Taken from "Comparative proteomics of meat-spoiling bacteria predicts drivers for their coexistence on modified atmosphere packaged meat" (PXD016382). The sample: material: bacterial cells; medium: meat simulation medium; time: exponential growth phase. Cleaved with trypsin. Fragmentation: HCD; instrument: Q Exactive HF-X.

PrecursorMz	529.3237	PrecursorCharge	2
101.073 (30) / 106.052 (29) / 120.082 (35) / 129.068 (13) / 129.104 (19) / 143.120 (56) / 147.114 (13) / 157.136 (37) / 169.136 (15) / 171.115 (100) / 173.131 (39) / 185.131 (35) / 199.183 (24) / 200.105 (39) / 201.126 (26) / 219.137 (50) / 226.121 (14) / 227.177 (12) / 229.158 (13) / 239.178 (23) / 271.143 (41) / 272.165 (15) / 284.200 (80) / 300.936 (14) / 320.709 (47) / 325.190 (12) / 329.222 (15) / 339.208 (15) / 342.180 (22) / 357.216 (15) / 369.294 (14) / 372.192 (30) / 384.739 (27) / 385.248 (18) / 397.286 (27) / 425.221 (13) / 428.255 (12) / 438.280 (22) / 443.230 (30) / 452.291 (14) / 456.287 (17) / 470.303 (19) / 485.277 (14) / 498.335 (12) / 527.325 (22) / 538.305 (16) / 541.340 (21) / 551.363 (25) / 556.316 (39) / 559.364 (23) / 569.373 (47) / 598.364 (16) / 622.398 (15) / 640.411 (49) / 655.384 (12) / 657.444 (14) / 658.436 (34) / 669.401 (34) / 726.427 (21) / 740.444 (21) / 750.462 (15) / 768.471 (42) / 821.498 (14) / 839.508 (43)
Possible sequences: {"VAIITAAQALS": "99%"}
Mods: none; Calculated mass: 1056.6179 Da; Precursor mass error: +14.1 ppm; Intensity explained: 47%; Backbone bonds with an ion: 9 of 10; Observed mass: 1056.633 Da; Residues whose order the peaks leave open: V1-A2
Matched peaks: 101.073 Q immonium | 106.052 y1 | 143.120 a2 | 171.115 b2 | 201.126 y2-H2O | 219.137 y2 | 271.143 internal AAQ | 272.165 y3-H2O | 284.200 b3 | 342.180 internal AAQA | 357.216 internal ITAA | 369.294 a4 | 372.192 internal TAAQ | 397.286 b4 | 498.335 b5 | 551.363 b6-H2O | 569.373 b6 | 622.398 b7-H2O | 640.411 b7 | 750.462 b8-H2O | 768.471 b8 | 821.498 b9-H2O | 839.508 b9